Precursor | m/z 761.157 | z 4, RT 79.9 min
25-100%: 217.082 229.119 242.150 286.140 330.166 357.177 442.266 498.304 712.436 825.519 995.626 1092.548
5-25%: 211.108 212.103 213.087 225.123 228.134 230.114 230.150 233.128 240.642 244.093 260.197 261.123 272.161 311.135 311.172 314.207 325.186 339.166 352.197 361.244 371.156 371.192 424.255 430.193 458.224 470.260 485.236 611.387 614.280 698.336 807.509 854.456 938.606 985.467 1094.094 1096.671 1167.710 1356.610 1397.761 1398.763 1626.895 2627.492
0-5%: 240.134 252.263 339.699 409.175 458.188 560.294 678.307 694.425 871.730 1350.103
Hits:
#1 AGIDLQTGTSTQEITKDDATGLLTLHTLK (near certain)
Bond coverage: 15 of 28
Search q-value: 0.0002
Neutral mass: 3040.599 Da
Matched peaks: int(QT-H2O) 212.103 | int(ID) 229.119 | int(QT) 230.114 | int(TK) 230.150 | b3 242.150 | y2 260.197 | int(TGL) 272.161 | int(GID) 286.140 | b4-H2O 339.166 | int(TLH) 352.197 | b4 357.177 | y3 361.244 | int(QEI) 371.192 | int(KDDA) 430.193 | a5 442.266 | int(DLQT) 458.224 | b5 470.260 | y4 498.304 | y5 611.387 | y6-H2O 694.425 | y6 712.436 | y7-H2O 807.509 | y7 825.519 | y8 938.606 | y9 995.626 | y10 1096.671 | y11 1167.710 | y13 1397.761 | y13 M+1 1398.763 | y15 1626.895

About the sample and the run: Digestion: trypsin. Spectra were acquired on Q Exactive.